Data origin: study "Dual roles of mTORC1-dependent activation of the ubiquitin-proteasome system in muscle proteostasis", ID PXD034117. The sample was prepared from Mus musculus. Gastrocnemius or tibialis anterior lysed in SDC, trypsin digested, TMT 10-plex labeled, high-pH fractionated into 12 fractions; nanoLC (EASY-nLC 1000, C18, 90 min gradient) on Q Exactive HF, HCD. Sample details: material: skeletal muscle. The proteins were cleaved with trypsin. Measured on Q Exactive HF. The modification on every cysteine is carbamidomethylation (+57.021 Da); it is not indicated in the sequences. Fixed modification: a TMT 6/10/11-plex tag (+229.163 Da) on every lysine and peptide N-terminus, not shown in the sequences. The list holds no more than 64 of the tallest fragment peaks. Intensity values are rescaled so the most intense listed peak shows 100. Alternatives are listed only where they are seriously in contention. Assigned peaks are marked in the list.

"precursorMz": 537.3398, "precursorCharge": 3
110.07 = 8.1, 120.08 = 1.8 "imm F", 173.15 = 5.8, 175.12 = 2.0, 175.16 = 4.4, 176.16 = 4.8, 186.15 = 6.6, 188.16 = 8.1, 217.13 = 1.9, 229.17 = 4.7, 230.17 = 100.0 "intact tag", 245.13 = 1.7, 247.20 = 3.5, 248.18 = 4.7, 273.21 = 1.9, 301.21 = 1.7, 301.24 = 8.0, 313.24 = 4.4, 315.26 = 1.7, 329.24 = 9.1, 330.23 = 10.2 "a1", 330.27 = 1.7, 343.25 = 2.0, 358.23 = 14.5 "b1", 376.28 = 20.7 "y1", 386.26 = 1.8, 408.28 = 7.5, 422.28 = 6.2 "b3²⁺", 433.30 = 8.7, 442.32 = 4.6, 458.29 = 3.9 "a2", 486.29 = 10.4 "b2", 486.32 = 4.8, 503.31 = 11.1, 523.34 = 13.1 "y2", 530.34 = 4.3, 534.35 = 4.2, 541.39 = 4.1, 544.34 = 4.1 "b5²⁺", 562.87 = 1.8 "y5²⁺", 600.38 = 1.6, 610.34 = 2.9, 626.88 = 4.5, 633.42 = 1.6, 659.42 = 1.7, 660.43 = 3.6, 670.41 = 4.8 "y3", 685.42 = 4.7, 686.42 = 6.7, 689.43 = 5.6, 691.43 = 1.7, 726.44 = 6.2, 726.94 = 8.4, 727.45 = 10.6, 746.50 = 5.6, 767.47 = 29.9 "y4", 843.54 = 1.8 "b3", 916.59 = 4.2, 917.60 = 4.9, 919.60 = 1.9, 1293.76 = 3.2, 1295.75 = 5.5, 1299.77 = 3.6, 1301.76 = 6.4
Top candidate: QQKPFFK
Posterior probability: 0.99
Could also be: none
PTMs: only the fixed ones
Elemental formula: C69[13C]12H127N14[15N]3O16
Mass error: +1.0 ppm
From protein: Titin (Ttn, A2ASS6)
Species: Mus musculus
Precursor neutral mass: 1608.998 Da
Order taken from the database: none